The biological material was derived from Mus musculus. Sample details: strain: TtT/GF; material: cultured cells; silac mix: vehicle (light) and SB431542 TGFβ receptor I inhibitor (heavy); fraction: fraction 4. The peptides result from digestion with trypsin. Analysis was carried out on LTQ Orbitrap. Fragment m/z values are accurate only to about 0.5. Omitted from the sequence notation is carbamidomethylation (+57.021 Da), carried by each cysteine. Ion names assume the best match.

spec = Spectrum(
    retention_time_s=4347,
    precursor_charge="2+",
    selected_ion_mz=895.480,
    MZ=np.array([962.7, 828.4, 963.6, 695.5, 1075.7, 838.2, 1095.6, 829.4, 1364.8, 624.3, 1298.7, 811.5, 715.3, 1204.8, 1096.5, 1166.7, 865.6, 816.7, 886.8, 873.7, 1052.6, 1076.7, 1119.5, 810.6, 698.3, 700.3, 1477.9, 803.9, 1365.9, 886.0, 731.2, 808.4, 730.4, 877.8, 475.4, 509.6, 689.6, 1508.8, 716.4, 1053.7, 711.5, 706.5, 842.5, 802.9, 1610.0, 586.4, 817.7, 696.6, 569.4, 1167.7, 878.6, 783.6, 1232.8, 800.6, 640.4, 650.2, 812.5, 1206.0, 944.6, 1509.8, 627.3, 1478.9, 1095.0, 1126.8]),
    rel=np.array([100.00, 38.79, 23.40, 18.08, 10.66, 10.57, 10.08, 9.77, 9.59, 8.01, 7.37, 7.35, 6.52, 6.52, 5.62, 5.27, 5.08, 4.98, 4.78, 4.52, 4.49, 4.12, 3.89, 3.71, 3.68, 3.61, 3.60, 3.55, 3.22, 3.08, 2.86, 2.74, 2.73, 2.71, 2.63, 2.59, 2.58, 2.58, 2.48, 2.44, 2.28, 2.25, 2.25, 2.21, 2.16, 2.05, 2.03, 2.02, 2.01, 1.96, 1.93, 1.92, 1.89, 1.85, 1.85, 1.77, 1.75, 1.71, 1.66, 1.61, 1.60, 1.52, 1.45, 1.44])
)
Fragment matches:
962.7: y9
828.4: b7
963.6: y9 isotope
695.5: y6
1075.7: y10
1095.6: b10
829.4: b7 isotope
1364.8: y12
624.3: y5
811.5: b7-NH3
715.3: b6
1204.8: y11
1096.5: b10 isotope
1166.7: b11
865.6: y8
1076.7: y10 isotope
810.6: b7-H2O
698.3: b6-NH3
1477.9: y13
1365.9: y12 isotope
808.4: y7
509.6: y4
1508.8: b14
716.4: b6 isotope
1610.0: b15
586.4: b5
696.6: y6 isotope
569.4: b5-NH3
1167.7: b11 isotope
812.5: b7-NH3 isotope
1206.0: y11 isotope
1509.8: b14 isotope
1478.9: y13 isotope
Potential peptides:
#1 ALQICELPGLADQVTR[Label:13C(6)] (99%)
Modifications: a heavy SILAC label on R16
Theoretical neutral mass: 1788.9499 Da
Share of listed intensity explained: 77%
Bond coverage: 12 of 15
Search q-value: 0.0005
Protein: Mitochondrial antiviral-signaling protein (Mavs, Q8VCF0)
Neutral mass: 1788.945 Da
Order taken from the database: A1-Q3, Q13-V14